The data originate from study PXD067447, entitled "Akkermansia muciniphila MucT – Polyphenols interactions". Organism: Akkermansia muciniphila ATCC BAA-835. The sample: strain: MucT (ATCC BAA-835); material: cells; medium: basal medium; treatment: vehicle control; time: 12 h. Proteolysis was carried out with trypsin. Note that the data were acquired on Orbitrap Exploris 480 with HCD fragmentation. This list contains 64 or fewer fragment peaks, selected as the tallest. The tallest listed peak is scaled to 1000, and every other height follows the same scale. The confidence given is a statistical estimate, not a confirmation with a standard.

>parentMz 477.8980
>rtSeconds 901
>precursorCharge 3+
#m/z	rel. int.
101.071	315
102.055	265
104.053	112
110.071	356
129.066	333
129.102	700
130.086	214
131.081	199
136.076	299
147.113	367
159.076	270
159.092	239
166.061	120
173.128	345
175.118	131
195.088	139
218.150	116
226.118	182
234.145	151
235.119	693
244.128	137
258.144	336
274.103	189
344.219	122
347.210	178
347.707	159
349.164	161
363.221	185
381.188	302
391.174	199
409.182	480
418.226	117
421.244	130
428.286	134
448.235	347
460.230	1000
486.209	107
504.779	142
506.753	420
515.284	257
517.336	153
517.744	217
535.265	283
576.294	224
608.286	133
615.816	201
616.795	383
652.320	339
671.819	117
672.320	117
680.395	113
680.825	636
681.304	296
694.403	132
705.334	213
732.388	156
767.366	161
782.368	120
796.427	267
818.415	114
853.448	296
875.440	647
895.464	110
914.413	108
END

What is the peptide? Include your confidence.
AGAYGHGLEQVC(+71.04)R
Probability correct: 0.90
Also possible: none in contention

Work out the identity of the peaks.
101.071 = a2, 102.055 = immonium E, 110.071 = immonium H, 129.066 = b2, 136.076 = immonium Y, 175.118 = y1, 349.164 = y2, 448.235 = y3, 506.753 = y8++, 535.265 = y9++, 576.294 = y4, 608.286 = y10-NH3++, 616.795 = y10++, 652.320 = y11++, 671.819 = y12-H2O++, 672.320 = y12-NH3++, 680.825 = y12++, 705.334 = y5, 818.415 = y6, 875.440 = y7

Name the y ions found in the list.
y1, y2, y3, y4, y5, y6, y7, y8, y9, y10, y11 and y12.

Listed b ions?
b2.

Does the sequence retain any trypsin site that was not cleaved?
No missed cleavages.

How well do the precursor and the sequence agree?
Taking 477.8981 as the calculated m/z, the error equals -0.2 ppm.